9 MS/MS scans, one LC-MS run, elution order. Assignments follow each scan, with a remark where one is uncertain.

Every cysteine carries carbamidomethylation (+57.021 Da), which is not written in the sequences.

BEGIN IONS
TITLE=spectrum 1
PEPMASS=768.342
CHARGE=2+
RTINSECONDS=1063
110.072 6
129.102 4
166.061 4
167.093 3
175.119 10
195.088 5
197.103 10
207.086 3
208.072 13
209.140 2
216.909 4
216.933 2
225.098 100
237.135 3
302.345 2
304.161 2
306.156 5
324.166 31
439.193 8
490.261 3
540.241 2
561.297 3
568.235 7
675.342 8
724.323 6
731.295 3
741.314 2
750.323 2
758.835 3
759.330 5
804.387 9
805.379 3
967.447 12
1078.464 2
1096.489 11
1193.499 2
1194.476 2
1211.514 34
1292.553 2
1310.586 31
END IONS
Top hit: no peptide assigned

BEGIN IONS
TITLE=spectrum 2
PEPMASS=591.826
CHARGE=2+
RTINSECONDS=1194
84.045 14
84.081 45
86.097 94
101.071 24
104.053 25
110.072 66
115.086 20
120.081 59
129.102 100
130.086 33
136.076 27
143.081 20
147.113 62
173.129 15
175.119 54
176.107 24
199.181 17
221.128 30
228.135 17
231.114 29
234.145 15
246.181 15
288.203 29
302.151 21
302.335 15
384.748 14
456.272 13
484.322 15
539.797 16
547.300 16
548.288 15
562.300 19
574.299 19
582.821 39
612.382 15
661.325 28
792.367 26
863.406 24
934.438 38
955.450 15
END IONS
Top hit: AAETHNLSIVK (25%); QQVSHLLTEK (15%)
More than one sequence is compatible with the scan.
Peak labels (first sequence): [(84.045, "Imm-E-H2O"), (84.081, "Imm-K-NH3"), (86.097, "Imm-L/I"), (110.072, "Imm-H"), (115.086, "a2"), (129.102, "y1-H2O"), (130.086, "y1-NH3"), (143.081, "b2"), (147.113, "y1"), (246.181, "y2"), (456.272, "y8 2+"), (547.300, "y10-H2O 2+"), (582.821, "precursor-H2O 2+")]
Looks chimeric with: FTAAMTQEQR/2 at m/z 591.78, with y1 175.119, y5 661.325, y6 792.367, y7 863.406, y8 934.438

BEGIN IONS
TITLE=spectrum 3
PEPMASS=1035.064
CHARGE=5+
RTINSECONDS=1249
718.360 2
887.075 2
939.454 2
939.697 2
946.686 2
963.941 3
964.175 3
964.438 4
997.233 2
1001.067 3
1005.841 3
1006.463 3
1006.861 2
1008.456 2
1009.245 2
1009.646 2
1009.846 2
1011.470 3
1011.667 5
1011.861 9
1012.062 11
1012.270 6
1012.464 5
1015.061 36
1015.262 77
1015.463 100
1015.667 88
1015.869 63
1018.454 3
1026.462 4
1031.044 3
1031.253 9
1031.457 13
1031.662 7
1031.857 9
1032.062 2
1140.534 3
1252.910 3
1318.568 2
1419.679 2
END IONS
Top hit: no peptide assigned

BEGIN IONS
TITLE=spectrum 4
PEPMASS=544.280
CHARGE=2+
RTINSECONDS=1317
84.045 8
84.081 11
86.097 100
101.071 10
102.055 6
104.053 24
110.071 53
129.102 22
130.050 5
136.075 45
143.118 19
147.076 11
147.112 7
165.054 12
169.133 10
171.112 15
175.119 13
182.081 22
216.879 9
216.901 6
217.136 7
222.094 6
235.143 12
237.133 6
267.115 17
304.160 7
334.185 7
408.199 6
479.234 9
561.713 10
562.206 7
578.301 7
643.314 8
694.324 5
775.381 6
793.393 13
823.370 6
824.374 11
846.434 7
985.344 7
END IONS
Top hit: VAAAEAERDR (40%)
Peak labels: [(84.045, "Imm-E-H2O"), (102.055, "Imm-E"), (143.118, "a2"), (171.112, "b2"), (175.119, "y1"), (775.381, "y6")]

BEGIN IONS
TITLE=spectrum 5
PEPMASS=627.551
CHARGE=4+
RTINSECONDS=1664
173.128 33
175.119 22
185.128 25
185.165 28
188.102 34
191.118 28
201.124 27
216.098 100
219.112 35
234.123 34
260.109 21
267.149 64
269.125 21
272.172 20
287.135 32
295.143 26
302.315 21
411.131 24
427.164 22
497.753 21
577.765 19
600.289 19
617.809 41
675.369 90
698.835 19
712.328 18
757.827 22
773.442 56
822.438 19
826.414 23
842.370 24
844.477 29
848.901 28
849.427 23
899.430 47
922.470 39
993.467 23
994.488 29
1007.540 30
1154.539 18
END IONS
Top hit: no confident match

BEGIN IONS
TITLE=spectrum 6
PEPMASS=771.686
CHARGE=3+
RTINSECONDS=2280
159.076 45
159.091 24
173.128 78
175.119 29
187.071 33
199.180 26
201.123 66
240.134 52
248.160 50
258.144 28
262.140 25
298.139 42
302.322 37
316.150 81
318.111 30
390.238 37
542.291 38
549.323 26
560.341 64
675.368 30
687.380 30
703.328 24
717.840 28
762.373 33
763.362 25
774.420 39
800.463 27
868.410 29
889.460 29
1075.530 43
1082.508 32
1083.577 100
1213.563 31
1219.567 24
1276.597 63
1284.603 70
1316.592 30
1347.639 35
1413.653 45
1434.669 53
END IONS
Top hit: no reliable match
A peptide near this m/z would explain some peaks: LSDMEGMLSAGGSGEDVDGLKDK/3 at m/z 771.02, with b2 201.123, y2 262.140, b3 316.150, y5 560.341, y6 675.368, y8 889.460, y10 1075.530, y13 1276.597, y14 1347.639, y15 1434.669

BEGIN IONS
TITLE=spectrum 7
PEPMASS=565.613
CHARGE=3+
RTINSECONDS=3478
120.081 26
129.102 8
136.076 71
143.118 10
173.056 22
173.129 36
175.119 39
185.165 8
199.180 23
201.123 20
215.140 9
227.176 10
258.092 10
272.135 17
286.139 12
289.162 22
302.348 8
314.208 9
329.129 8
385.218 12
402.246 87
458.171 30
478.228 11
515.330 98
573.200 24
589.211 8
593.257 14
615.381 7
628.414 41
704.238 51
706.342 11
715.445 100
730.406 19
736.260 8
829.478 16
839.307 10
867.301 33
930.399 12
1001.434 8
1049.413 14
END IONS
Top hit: not identified

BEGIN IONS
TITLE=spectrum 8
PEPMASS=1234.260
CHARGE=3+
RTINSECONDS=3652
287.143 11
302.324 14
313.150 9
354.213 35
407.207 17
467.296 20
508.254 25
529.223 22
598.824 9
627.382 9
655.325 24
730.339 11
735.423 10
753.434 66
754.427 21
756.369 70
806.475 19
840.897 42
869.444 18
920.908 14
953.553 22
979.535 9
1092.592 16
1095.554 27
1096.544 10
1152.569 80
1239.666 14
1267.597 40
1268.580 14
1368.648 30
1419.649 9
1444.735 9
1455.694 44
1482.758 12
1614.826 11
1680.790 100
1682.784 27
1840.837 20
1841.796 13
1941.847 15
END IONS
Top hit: none found

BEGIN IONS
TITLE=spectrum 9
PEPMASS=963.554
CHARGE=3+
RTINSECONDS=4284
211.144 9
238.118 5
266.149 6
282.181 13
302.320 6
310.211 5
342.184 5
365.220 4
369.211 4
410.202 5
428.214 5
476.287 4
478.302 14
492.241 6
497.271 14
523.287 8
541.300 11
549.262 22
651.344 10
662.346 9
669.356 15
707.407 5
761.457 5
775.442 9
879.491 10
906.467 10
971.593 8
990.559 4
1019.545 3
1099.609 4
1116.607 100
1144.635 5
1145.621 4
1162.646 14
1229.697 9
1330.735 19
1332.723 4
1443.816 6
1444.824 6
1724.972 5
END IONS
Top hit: no confident match

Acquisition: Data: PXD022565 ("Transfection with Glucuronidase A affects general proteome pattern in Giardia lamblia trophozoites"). The sample was sourced from Giardia duodenalis assemblage B. Trophozoite pellets lysed in 8 M urea, reduced, alkylated, acetone precipitated, trypsin digested; 500 ng injected in triplicate on EASY-nLC 1000 C18 60 min gradient, Q Exactive HF, top-15 data-dependent acquisition. Recorded for this sample: strain: WBC6; material: trophozoites; genotype: wild type (untransfected); medium: modified TYI-S-33. Digestion enzyme: trypsin. Instrument: Q Exactive HF; fragmentation: HCD.